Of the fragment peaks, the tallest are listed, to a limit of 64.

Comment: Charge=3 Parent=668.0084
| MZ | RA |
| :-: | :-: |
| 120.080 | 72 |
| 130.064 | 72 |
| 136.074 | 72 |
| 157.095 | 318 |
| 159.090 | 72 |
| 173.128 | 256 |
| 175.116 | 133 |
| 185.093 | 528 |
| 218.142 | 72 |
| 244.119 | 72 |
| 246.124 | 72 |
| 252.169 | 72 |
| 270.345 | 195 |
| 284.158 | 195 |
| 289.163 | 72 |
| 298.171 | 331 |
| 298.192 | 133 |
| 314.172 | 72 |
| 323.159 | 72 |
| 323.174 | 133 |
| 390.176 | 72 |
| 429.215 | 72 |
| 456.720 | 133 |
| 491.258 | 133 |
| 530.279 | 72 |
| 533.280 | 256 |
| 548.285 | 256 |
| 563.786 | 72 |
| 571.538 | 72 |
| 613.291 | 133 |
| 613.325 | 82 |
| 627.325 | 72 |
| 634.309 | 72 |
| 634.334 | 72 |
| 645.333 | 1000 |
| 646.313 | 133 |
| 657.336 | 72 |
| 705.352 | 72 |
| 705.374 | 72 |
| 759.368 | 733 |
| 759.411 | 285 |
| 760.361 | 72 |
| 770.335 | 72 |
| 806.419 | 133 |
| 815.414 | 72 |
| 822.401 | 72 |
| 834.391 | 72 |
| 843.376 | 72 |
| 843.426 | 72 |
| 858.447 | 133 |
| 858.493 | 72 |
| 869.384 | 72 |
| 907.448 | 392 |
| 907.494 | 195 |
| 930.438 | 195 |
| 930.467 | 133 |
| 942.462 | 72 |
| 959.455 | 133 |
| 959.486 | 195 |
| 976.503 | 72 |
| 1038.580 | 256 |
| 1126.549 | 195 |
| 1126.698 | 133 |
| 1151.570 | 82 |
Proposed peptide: LDRGQSWSLTVNPGTTGGR (prob. 99%)
PTMs: none | Formula: C84H136N28O29 | Calculated mass: 2001.0028 Da | Precursor error: +0.3 ppm | Explained intensity: 43% | Bonds covered: 11 of 18 | Protein: Thaumatin-like protein (tlp_11, A0A438BZJ0) | Residues: 49-67 | Species: Vitis vinifera | Neutral mass: 2001.003 Da
Fragment ions: y_1 +R at 175.116; y_3 +GG at 289.163; y_5 +TT at 491.258; y_5^2 at 246.124; y_6 +G at 548.285; y_7 +P at 645.333; y_7^2 at 323.174; y_8 +N at 759.368; y_9 +V at 858.447; y_10 +T at 959.486; b_6 at 657.336; b_7 +W at 843.426; b_8 +S at 930.438; y_6-H2O at 530.279; y_7-H2O at 627.325; y_7-H2O^2 at 314.172; y_10-NH3 at 942.462; b_8-H2O^2 at 456.720; b_10-H2O at 1126.549; b_10-H2O^2 at 563.786; b_11-H2O^2 at 613.325; a_7 at 815.414; int(RGQS) at 429.215; W immonium at 159.090; y_8 13C at 760.361

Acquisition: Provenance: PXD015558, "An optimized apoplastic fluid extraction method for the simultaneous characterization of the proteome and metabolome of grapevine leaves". Sample source (organism): Vitis vinifera. Digestion enzyme: trypsin. Instrument for these spectra: TripleTOF 6600.